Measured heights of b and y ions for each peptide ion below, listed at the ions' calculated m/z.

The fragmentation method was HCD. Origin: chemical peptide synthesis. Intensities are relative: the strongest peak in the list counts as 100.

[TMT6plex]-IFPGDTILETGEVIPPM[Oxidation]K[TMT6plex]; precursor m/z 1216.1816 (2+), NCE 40
343.254 / 100 b1 | 376.276 / 46 y1 | 490.323 / 76 b2 | 523.311 / 2 y2 | 587.375 / 2 b3
620.364 / 9 y3 | 644.397 / 4 b4 | 717.417 / 41 y4 | 759.424 / 54 b5 | 860.472 / 30 b6
973.556 / 28 b7 | 1086.640 / 17 b8 | 1215.682 / 11 b9 | 1216.681 / 30 y9 | 1316.730 / 4 b10
1373.751 / 2 b11 | 1502.794 / 15 b12 | 1601.862 / 7 b13

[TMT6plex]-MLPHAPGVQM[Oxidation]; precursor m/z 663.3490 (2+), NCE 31
166.053 / 18 y1 | 294.112 / 31 y2 | 361.211 / 24 b1 | 390.225 / 29 b5++ | 393.180 / 3 y3
438.752 / 2 b6++ | 450.202 / 2 y4 | 467.263 / 20 b7++ | 474.295 / 84 b2 | 483.247 / 47 y9++
516.797 / 17 b8++ | 547.254 / 100 y5 | 571.348 / 8 b3 | 580.826 / 16 b9++ | 618.292 / 15 y6
708.406 / 64 b4 | 779.444 / 71 b5 | 852.403 / 2 y8 | 933.518 / 3 b7 | 1032.586 / 4 b8

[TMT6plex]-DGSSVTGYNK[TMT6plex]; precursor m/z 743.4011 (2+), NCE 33
345.197 / 100 b1 | 376.276 / 10 y1 | 402.219 / 2 b2 | 489.251 / 2 b3 | 490.319 / 10 y2
576.283 / 5 b4 | 653.382 / 4 y3 | 675.351 / 8 b5 | 710.403 / 11 y4 | 776.399 / 5 b6
811.451 / 15 y5 | 833.420 / 4 b7 | 910.520 / 4 y6 | 996.484 / 4 b8 | 997.552 / 4 y7
1084.584 / 2 y8 | 1110.526 / 5 b9 | 1141.605 / 60 y9

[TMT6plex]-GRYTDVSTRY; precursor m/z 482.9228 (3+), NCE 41
182.081 / 7 y1 | 222.150 / 21 b2++ | 287.192 / 7 b1 | 338.182 / 3 y2 | 354.206 / 4 b4++
411.719 / 100 b5++ | 439.230 / 9 y3 | 443.293 / 3 b2 | 461.253 / 6 b6++ | 504.769 / 17 b7++
526.262 / 39 y4 | 555.293 / 9 b8++ | 625.330 / 42 y5 | 740.357 / 21 y6 | 822.431 / 8 b5
841.405 / 21 y7 | 921.499 / 3 b6 | 1004.468 / 6 y8

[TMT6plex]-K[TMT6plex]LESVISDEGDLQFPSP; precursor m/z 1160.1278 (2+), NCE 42
116.071 / 34 y1 | 203.103 / 42 y2 | 300.155 / 32 y3 | 447.224 / 7 y4 | 587.428 / 47 b1
665.903 / 77 b8++ | 700.512 / 16 b2 | 730.424 / 20 b9++ | 758.935 / 11 b10++ | 816.448 / 100 b11++
829.555 / 36 b3 | 872.990 / 5 b12++ | 916.587 / 38 b4 | 1015.655 / 36 b5 | 1128.739 / 19 b6
1215.771 / 3 b7 | 1330.798 / 18 b8 | 1631.889 / 9 b11

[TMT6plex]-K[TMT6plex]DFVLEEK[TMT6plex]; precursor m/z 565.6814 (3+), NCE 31
294.218 / 3 b1++ | 351.731 / 100 b2++ | 376.276 / 11 y1 | 425.265 / 16 b3++ | 474.800 / 36 b4++
505.318 / 14 y2 | 531.342 / 23 b5++ | 595.863 / 16 b6++ | 634.361 / 19 y3 | 660.384 / 8 b7++
702.455 / 2 b2 | 747.445 / 24 y4 | 846.513 / 7 y5 | 849.523 / 1 b3 | 948.592 / 3 b4
993.582 / 34 y6 | 1061.676 / 2 b5 | 1108.609 / 2 y7

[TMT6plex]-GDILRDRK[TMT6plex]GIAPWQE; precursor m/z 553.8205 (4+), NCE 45
148.060 / 25 y1 | 276.119 / 4 y2 | 287.192 / 7 b1 | 392.748 / 8 b5++ | 402.219 / 100 b2
450.261 / 13 b6++ | 490.637 / 12 b9+++ | 515.303 / 19 b3 | 528.331 / 18 b10+++ | 552.010 / 11 b11+++
584.361 / 23 b12+++ | 628.387 / 7 b4 | 646.388 / 10 b13+++ | 706.941 / 4 b8++ | 899.515 / 5 b6

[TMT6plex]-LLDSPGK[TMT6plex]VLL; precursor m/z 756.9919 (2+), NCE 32
343.254 / 40 b1 | 344.254 / 4 y3 | 456.338 / 22 b2 | 571.365 / 100 b3 | 585.368 / 31 b7++
585.868 / 11 y9++ | 634.903 / 57 b8++ | 658.397 / 18 b4 | 691.445 / 60 b9++ | 701.512 / 1 y4
758.534 / 2 y5 | 812.472 / 1 b6 | 855.586 / 14 y6 | 942.619 / 35 y7 | 1057.646 / 9 y8
1170.729 / 10 y9

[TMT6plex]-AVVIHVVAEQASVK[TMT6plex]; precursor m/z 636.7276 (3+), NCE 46
301.207 / 10 b1 | 375.247 / 49 b5++ | 376.276 / 41 y1 | 400.276 / 32 b2 | 424.781 / 7 b6++
474.316 / 3 b7++ | 475.344 / 9 y2 | 499.344 / 83 b3 | 562.376 / 13 y3 | 612.428 / 100 b4
633.413 / 10 y4 | 749.487 / 5 b5 | 761.472 / 3 y5 | 890.514 / 2 y6 | 961.552 / 2 y7